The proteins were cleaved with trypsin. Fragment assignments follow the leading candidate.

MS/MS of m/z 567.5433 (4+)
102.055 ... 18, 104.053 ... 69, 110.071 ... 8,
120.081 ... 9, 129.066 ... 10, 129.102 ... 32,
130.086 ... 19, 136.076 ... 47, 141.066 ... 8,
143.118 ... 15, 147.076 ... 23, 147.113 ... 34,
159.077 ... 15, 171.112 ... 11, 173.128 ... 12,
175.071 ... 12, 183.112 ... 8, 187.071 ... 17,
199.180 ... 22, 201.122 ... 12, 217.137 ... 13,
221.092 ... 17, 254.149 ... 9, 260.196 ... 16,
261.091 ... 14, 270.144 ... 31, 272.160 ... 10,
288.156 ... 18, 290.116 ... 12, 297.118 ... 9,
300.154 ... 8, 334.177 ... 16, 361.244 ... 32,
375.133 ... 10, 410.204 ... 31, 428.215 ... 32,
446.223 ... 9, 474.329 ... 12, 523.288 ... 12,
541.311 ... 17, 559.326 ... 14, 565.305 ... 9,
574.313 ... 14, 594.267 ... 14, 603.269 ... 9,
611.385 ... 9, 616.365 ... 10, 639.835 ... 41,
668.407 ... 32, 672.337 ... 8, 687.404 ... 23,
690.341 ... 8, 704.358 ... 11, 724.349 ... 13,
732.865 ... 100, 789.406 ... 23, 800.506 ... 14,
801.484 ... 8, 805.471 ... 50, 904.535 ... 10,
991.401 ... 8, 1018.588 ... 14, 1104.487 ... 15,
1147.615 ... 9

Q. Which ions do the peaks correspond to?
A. 102.055 (imm(E)), 104.053 (imm(M)), 110.071 (imm(H)), 129.102 (y1-H2O), 130.086 (y1-NH3), 141.066 (internal SA-H2O), 143.118 (internal LG-CO), 147.076 (a2), 147.113 (y1), 159.077 (internal SA), 171.112 (internal LG), 173.128 (internal SL-CO), 175.071 (b2), 183.112 (internal SL-H2O), 187.071 (internal GE), 201.122 (internal SL), 254.149 (internal ISA-H2O), 260.196 (y2), 261.091 (internal EM), 270.144 (b3-H2O), 272.160 (internal ISA), 288.156 (b3), 290.116 (internal SAM), 300.154 (internal LGE), 361.244 (y3), 375.133 (internal MEN), 474.329 (y4), 565.305 (y10-H2O(2+)), 574.313 (y10(2+)), 611.385 (y5), 639.835 (y11(2+)), 668.407 (y6), 672.337 (b7-H2O), 690.341 (b7), 704.358 (y12(2+)), 724.349 (y13-NH3(2+)), 732.865 (y13(2+)), 789.406 (y14(2+)), 805.471 (y7), 904.535 (y8), 1018.588 (y9), 1147.615 (y10)

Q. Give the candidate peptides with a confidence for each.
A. SSLISAMLGEMENVHGHITIK
Match probability: 99%